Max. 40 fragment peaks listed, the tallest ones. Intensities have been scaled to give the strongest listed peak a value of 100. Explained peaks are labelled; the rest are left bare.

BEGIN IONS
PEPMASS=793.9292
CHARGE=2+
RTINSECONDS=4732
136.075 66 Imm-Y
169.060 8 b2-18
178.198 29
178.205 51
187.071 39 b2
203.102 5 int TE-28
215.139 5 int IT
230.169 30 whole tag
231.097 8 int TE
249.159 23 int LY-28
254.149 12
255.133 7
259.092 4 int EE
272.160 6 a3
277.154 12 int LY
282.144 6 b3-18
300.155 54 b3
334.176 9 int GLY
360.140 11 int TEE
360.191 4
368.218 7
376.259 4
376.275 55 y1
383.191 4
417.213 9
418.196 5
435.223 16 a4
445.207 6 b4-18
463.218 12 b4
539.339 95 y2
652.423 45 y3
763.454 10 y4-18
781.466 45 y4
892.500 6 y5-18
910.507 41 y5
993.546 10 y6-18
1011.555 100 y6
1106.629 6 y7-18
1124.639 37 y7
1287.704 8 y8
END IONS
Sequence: EGLYITEEIYK(tmt)
Estimated confidence: 0.99
Modified residues: a TMT 6/10/11-plex tag on K11
Formula: C71[13C]4H116N13[15N]O23
Theoretical neutral mass: 1585.8442 Da
Precursor error: -0.2 ppm
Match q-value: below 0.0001
Protein: Arginase-1 (Arg1, Q61176)
Observed mass: 1585.844 Da
Order not shown by the fragments: E1-G2

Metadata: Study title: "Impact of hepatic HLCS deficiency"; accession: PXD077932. The sample analysed here came from Mus musculus. The sample: run type: fraction series; material: liver; genotype: Hlcs floxed; time: 24 h fasted; tmt mix: eGFP-injected control and iCre-injected Hlcs liver knockout; fraction: 22. The digesting enzyme was trypsin. Spectra were recorded on Orbitrap Fusion Lumos using HCD fragmentation.